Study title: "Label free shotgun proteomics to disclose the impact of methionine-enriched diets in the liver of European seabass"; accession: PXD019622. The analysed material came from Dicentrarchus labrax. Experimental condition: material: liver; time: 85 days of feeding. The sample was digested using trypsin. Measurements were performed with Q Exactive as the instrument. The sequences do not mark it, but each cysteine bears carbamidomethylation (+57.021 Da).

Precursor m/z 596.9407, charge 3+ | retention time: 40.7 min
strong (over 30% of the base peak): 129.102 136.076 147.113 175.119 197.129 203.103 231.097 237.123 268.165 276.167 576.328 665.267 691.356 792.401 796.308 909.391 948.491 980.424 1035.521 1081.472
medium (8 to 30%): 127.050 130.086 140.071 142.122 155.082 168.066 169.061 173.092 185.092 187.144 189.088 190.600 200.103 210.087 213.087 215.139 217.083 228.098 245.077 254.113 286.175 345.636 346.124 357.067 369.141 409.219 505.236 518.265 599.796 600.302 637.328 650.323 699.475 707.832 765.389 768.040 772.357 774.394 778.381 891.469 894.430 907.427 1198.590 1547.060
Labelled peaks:
- 147.113: y1+ +K
- 576.328: y4+ +CIR
- 691.356: y5+ +D
- 792.401: y6+ +T
- 891.469: y7+ +V
- 948.491: y8+ +G
- 1035.521: y9+ +S
- 518.265: y9++
- 1198.590: y10+ +Y
- 599.796: y10++
- 650.323: y11++ +T
- 707.832: y12++ +D
- 772.357: y13++ +E
- 129.102: y1-H2O+
- 130.086: y1-NH3+
- 774.394: y6-H2O+
- 127.050: b2-H2O+
- 228.098: b3-H2O+
- 346.124: int(TED)
- 136.076: imm Y
ID: GSTEDTYSGVTDCIRK [confident]
Theoretical neutral mass: 1787.7996 Da | Error: +0.4 ppm | Matched intensity: 38% | Bond coverage: 11 of 15 | Source protein: Mitochondrial glutamate carrier 1 (slc25a22a, A0A8P4G680) | Residues: 265-280 | Measured neutral mass: 1787.800 Da | Stretches of unproven order: G1-T3, C13-R15